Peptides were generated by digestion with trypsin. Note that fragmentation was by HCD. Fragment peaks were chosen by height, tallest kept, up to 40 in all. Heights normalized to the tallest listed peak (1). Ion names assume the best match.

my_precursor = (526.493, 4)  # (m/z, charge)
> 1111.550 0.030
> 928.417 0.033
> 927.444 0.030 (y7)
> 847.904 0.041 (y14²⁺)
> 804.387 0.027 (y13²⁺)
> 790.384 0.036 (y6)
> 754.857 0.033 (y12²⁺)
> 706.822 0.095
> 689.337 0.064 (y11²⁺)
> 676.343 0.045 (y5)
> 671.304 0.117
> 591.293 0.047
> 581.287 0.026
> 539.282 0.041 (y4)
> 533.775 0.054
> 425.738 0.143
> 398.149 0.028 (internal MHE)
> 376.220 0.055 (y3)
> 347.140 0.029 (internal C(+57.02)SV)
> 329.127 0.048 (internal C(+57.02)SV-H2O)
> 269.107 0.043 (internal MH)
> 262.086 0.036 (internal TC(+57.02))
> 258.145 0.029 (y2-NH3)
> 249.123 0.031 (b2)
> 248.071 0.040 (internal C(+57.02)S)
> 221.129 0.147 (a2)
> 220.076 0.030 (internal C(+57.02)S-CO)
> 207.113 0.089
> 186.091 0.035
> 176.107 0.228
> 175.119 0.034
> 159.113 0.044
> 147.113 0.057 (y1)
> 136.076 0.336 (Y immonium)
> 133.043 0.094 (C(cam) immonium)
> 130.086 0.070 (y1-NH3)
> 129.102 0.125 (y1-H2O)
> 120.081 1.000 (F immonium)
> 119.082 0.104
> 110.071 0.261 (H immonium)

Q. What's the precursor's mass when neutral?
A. 2101.943 Da [(m/z − 1.00728) × 4].

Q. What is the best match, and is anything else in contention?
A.
1) FTC(+57.02)SVMHEALHNHYTQK: 99%